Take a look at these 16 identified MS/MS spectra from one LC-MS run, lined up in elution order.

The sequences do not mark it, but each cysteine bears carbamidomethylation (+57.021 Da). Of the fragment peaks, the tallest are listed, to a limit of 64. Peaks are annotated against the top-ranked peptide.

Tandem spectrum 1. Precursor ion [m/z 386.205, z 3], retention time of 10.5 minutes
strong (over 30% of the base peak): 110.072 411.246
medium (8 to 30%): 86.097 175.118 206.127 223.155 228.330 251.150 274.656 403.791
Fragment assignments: y1 at 175.12; y3 at 411.25; y3^2 at 206.13; y4^2 at 274.66; b2 at 251.15; a2 at 223.16; imm. L/I at 86.10; imm. H at 110.07
Candidates:
* HLSGDVHHVR, 90%
Matched intensity: 91% | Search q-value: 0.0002

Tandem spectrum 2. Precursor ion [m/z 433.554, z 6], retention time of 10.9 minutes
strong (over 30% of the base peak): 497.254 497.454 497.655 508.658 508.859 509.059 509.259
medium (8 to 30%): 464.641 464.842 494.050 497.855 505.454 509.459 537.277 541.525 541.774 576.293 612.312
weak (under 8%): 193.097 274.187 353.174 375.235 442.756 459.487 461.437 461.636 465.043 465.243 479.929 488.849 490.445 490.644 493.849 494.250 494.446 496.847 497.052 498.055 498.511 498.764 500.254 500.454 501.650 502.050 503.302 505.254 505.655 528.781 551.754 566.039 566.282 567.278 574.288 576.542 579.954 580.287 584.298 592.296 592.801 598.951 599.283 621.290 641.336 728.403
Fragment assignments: y2 at 274.19; y3 at 375.24; y6 at 728.40; y7^2 at 442.76; y9^2 at 528.78; y11^2 at 641.34; y12^3 at 479.93; y14^3 at 537.28; y16^3 at 612.31; y10-NH3^2 at 584.30
Candidates:
* GGYRGDRPQGDRPQGDRPQQTVR, 90%
Matched intensity: 7% | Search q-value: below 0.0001

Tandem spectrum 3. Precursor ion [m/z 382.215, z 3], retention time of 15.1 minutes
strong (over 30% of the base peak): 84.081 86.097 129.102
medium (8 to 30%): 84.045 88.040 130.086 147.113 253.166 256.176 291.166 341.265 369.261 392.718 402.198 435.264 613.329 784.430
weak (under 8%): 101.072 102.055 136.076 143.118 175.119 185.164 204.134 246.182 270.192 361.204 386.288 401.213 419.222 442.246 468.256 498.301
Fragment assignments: y1 at 147.11; y2 at 204.13; y3 at 291.17; y4 at 419.22; b2 at 256.18; b3 at 369.26; b4 at 498.30; b5 at 613.33; y1-H2O at 129.10; y1-NH3 at 130.09; y4-H2O at 401.21; y4-NH3 at 402.20; a3 at 341.27; imm. E-H2O at 84.05; imm. K-NH3 at 84.08; imm. L/I at 86.10; imm. D at 88.04; imm. Q at 101.07; imm. E at 102.06
Candidates:
* RVLEDIQSGK, 99%
Matched intensity: 81% | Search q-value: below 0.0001

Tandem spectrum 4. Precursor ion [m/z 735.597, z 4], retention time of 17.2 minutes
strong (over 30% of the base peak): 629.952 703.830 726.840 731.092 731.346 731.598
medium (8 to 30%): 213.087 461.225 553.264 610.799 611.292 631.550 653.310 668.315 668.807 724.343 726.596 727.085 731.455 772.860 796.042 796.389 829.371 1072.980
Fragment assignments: y8^2 at 461.23; y11^2 at 610.80; y12^2 at 668.32; y13^2 at 703.83; y15^2 at 829.37; y15^3 at 553.26; y17^3 at 629.95; y19^2 at 1072.98; y21^3 at 796.04; y23^4 at 653.31; b2-H2O at 213.09; parent-H2O^4 at 731.09; parent-NH3^4 at 731.35; parent-NH3^4 isotope at 731.60
Candidates:
* ETVSHLQKETENHADLADRASSETDR, 90%
Matched intensity: 76% | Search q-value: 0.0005

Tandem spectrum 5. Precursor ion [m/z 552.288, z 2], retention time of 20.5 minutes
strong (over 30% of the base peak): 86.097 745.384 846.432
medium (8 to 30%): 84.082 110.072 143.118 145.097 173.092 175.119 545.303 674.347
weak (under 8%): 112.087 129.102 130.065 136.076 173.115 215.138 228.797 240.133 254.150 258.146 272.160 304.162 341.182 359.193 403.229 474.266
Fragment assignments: y1 at 175.12; y2 at 304.16; y3 at 403.23; y4 at 474.27; y5 at 545.30; y6 at 674.35; y7 at 745.38; y8 at 846.43; b3 at 258.15; b4 at 359.19; b3-H2O at 240.13; b4-H2O at 341.18; int TA-CO at 145.10; int TA at 173.09; int LT at 215.14; int GLT-H2O at 254.15; int GLT at 272.16; imm. L/I at 86.10; imm. R-NH3 at 112.09
Candidates:
* SGLTAEAAVER, 99%
Matched intensity: 83% | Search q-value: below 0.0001

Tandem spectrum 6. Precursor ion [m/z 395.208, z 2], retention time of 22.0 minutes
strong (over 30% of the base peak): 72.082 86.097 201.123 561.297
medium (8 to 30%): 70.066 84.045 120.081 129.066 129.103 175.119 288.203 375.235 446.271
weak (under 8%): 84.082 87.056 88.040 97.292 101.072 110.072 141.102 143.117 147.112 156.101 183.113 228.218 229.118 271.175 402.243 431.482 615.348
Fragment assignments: y1 at 175.12; y2 at 288.20; y3 at 375.24; y4 at 446.27; y5 at 561.30; b2 at 229.12; y2-NH3 at 271.18; a1 at 88.04; a2 at 201.12; imm. L/I at 86.10
Candidates:
* DLDASLR, 99%
Matched intensity: 63% | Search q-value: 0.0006

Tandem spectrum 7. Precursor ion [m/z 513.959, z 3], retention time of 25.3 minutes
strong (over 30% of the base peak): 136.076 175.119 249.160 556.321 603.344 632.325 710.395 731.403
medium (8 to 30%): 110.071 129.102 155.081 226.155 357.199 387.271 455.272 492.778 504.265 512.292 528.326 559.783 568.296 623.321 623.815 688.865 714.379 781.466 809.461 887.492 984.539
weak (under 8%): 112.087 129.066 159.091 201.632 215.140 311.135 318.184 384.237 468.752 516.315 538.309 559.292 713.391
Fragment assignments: y1 at 175.12; y3 at 387.27; y4 at 516.32; y5 at 603.34; y6 at 731.40; y8 at 887.49; y9 at 984.54; y9^2 at 492.78; b3 at 384.24; b4 at 455.27; b5 at 556.32; b7 at 710.40; b8 at 809.46; y6-H2O at 713.39; y6-NH3 at 714.38; y6-H2O^2 at 357.20; b5-H2O at 538.31; b6-H2O^2 at 318.18; b10-NH3^2 at 504.27; b11-H2O^2 at 568.30; a5 at 528.33; a8 at 781.47; int PG at 155.08; imm. R-NH3 at 112.09
Candidates:
* RLNATPGVQSELVR, 99%
Matched intensity: 57% | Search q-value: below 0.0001

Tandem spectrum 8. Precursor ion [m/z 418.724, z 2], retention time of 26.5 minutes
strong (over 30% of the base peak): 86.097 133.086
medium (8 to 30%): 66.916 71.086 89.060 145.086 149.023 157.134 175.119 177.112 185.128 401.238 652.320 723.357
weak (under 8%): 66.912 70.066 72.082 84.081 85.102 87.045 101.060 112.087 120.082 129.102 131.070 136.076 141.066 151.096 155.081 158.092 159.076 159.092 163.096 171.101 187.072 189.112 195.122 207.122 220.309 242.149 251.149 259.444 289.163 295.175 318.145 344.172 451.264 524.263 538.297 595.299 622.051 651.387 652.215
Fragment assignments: y1 at 175.12; y3 at 524.26; y4 at 595.30; y5 at 652.32; y6 at 723.36; b2 at 185.13; b3 at 242.15; y1-NH3 at 158.09; y2-NH3 at 344.17; b4-H2O at 295.18; a2 at 157.13; imm. L/I at 86.10; imm. R-NH3 at 112.09; imm. Y at 136.08; imm. W at 159.09
Candidates:
* LAGAYWR, 99%
Matched intensity: 49% | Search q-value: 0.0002

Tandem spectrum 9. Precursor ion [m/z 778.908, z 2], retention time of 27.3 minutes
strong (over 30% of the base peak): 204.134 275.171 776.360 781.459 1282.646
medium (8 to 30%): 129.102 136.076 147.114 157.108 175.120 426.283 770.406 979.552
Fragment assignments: y1 at 147.11; y2 at 204.13; y3 at 275.17; y8 at 776.36; b7 at 781.46; b9 at 979.55; b12 at 1282.65; y1-H2O at 129.10
Candidates:
* RPTVIVDPTMGDAGK, 90%
Matched intensity: 85% | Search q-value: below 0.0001

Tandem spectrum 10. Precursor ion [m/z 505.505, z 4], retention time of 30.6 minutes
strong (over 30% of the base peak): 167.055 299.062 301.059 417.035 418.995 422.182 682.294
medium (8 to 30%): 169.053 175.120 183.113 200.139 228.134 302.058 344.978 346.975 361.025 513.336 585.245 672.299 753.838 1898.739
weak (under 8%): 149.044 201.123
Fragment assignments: y1 at 175.12; y3 at 422.18; y4 at 585.25; y5 at 682.29; y10^2 at 672.30; y11^2 at 753.84; b2 at 200.14; b5 at 513.34; b2-NH3 at 183.11
Candidates:
* AKVTIYTRPFCPYCSR, 90%
Matched intensity: 31% | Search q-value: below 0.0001

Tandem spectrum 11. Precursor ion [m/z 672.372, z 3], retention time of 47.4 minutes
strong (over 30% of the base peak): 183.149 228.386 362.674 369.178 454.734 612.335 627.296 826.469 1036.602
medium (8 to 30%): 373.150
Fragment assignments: y6 at 612.34; y8 at 826.47; y10 at 1036.60; b6 at 627.30; b7^2 at 362.67; b9^2 at 454.73; int PAEA at 369.18
Candidates:
* SPHYAAPIAAPITLPAEAPK, 90%
Matched intensity: 69% | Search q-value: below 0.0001

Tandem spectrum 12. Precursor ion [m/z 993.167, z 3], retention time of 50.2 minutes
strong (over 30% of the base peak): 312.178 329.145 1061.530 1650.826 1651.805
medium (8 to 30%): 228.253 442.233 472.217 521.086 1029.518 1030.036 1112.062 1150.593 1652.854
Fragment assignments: y2 at 312.18; y10 at 1150.59; y14 at 1650.83; y19^2 at 1061.53; y20^2 at 1112.06; b3 at 329.15; b4 at 442.23
Candidates:
* AQELIEATPGAVM(+15.99)PQQFENSANPLIHR, 90%
Matched intensity: 66% | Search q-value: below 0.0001

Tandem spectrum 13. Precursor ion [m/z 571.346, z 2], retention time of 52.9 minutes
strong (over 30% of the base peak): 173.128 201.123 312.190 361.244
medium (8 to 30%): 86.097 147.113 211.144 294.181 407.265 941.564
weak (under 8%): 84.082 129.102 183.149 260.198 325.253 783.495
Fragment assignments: y1 at 147.11; y7 at 783.50; y9 at 941.56; b2 at 201.12; y1-H2O at 129.10; a2 at 173.13; int PL-CO at 183.15; int PL at 211.14; imm. K-NH3 at 84.08; imm. L/I at 86.10
Candidates:
* TVASPLALIEK, 90%
Matched intensity: 66% | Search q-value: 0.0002

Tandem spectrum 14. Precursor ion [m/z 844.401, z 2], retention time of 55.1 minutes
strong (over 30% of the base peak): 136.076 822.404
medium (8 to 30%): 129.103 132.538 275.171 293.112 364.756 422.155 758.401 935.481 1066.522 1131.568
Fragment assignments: y3 at 275.17; y8 at 822.40; y9 at 935.48; y10 at 1066.52; y1-H2O at 129.10; y8-CH4SO at 758.40; y11-CH4SO at 1131.57; int YE at 293.11; int YEE at 422.16; imm. Y at 136.08
Candidates:
* ISYEEMLEM(+15.99)ASLGAK, 90%
Matched intensity: 90% | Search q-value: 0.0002

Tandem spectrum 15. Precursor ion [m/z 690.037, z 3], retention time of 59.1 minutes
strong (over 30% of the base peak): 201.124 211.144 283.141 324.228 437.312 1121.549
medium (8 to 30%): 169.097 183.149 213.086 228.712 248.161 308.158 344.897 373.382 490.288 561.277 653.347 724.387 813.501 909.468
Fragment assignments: y2 at 248.16; y4 at 490.29; y5 at 653.35; y6 at 724.39; y8 at 909.47; y10 at 1121.55; y10^2 at 561.28; b3-H2O at 308.16; a2 at 201.12; int PAN at 283.14; int PLL at 324.23; int PLLI at 437.31
Candidates:
* EVPLLIPANPDNAAYLETK, 90%
Matched intensity: 73% | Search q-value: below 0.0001

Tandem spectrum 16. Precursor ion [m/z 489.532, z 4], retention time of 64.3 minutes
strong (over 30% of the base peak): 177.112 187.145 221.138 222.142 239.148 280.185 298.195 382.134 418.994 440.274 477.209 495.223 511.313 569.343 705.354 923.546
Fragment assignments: y3 at 440.27; y4 at 511.31; y8 at 923.55; y10^2 at 569.34; b3 at 382.13; b4 at 495.22; b6 at 705.35; b4-H2O at 477.21
Candidates:
* EHDLPLLTIAELVAHRK, 90%
Matched intensity: 46% | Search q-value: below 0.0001

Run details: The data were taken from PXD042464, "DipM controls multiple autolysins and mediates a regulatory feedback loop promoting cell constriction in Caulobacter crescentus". The sample analysed here came from Caulobacter vibrioides. Protein digestion was performed with trypsin. The instrument in this experiment was Q Exactive Plus; ions were fragmented by HCD.